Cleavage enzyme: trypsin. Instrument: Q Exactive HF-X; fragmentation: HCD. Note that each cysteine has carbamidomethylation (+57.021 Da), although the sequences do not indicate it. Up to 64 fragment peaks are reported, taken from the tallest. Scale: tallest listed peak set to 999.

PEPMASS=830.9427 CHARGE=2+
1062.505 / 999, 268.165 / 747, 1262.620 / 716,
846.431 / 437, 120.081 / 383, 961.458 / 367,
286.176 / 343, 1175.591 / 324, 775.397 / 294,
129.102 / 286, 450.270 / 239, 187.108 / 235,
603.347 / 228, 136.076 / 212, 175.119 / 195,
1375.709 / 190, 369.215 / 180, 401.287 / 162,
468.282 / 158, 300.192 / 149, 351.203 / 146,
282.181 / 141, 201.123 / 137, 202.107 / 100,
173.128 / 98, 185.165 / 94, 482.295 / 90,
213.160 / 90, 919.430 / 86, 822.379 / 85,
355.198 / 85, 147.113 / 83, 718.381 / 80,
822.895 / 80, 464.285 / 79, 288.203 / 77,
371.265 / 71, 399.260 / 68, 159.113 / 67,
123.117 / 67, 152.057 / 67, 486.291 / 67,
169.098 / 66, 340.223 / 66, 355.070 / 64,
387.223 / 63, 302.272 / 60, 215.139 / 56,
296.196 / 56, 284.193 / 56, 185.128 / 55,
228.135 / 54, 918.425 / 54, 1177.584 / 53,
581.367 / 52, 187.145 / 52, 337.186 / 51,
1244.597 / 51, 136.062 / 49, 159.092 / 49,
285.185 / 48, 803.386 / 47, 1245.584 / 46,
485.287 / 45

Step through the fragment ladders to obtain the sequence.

Precursor m/z = 830.9427, charge = 2+, neutral mass = 1659.871 Da.

y series (read from the C-terminus; start 19.018, water plus a proton):
y1 175.119: +156.101 = R
y2 288.203: +113.084 = L/I
y3 401.287: +113.084 = L/I
y5 603.347: +202.060 = perhaps A + M, or D + S (order unknown)
y7 775.397: +172.050 = perhaps D + G (order unknown)
y8 846.431: +71.034 = A
y9 961.458: +115.027 = D
y10 1062.505: +101.047 = T
y11 1175.591: +113.086 = L/I
y12 1262.620: +87.029 = S
y13 1375.709: +113.089 = L/I
Difference between MH+ and the last y ion: 285.17 = residues left unassigned

Stepping through the b ions from the N-terminus, beginning from a proton (1.007):
b2 187.108: +186.101 = perhaps S + V (order unknown)
b3 286.176: +99.068 = V
b4 399.260: +113.084 = L/I
b5 486.291: +87.031 = S

These singly charged ions give only part of the sequence: (186.101 Da)VLSLTDA(172.050 Da)(202.060 Da)LLR. I and L are not distinguished.

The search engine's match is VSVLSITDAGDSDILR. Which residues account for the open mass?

VS weighs 186.100, for the gap of 186.101.
GD weighs 172.048, for the gap of 172.050.
SD weighs 202.059, for the gap of 202.060.
Whole peptide: calculated 1659.868 Da, measured 1659.871.

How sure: confident, 99%
Ion assignments: {"y1": 175.119, "y2": 288.203, "y3": 401.287, "y5": 603.347, "y7": 775.397, "y8": 846.431, "y9": 961.458, "y10": 1062.505, "y11": 1175.591, "y12": 1262.620, "y13": 1375.709, "b2": 187.108, "b3": 286.176, "b4": 399.260, "b5": 486.291, "y12-NH3": 1245.584, "b2-H2O": 169.098, "b3-H2O": 268.165, "b5-H2O": 468.282, "b6-H2O": 581.367, "a2": 159.113, "a4": 371.265, "int. LS-CO": 173.128, "int. VL-CO": 185.165, "int. IT-CO": 187.145, "int. LS": 201.123, "int. VL": 213.160, "int. IT": 215.139, "int. SVL-H2O": 282.181, "int. SVL": 300.192, "int. SVLS": 387.223}